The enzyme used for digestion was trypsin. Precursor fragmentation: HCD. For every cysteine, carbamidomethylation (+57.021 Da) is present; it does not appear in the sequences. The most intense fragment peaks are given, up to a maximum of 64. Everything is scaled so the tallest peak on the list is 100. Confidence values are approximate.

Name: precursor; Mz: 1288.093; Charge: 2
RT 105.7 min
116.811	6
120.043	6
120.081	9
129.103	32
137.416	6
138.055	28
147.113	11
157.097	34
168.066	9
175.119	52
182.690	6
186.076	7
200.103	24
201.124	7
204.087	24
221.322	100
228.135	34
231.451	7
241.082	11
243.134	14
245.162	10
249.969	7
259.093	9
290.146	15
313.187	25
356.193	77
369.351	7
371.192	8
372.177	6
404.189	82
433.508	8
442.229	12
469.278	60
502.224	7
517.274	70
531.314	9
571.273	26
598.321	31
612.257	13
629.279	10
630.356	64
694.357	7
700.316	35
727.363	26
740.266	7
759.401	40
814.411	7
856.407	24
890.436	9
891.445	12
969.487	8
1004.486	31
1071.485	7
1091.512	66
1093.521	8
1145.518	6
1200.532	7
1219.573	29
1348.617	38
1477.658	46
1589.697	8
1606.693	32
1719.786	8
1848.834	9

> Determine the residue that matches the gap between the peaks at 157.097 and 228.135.
The residue mass of alanine (A) is 71.037, which matches the gap of 71.038.

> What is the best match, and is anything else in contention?
(carb)-IAQLEEELEEEQSNMELLNDR
Confidence in the match: 0.99
Not ruled out: none close

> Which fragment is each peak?
a(1) 129.103 | b(1) 157.097 | y(1) 175.119 | int. AQ 200.103 | b(2) 228.135 | int. EE-H2O 241.082 | int. LE 243.134 | int. EE 259.093 | y(2) 290.146 | int. AQL 313.187 | b(3) 356.193 | int. QLE 371.192 | int. LEE 372.177 | y(3) 404.189 | int. AQLE 442.229 | b(4) 469.278 | y(4) 517.274 | b(5) 598.321 | y(5) 630.356 | b(6) 727.363 | y(6) 759.401 | b(7) 856.407 | y(7) 890.436 | b(8) 969.487 | y(8) 1004.486 | y(9) 1091.512 | y(10) 1219.573 | y(11) 1348.617 | y(12) 1477.658 | y(13) 1606.693 | y(14) 1719.786 | y(15) 1848.834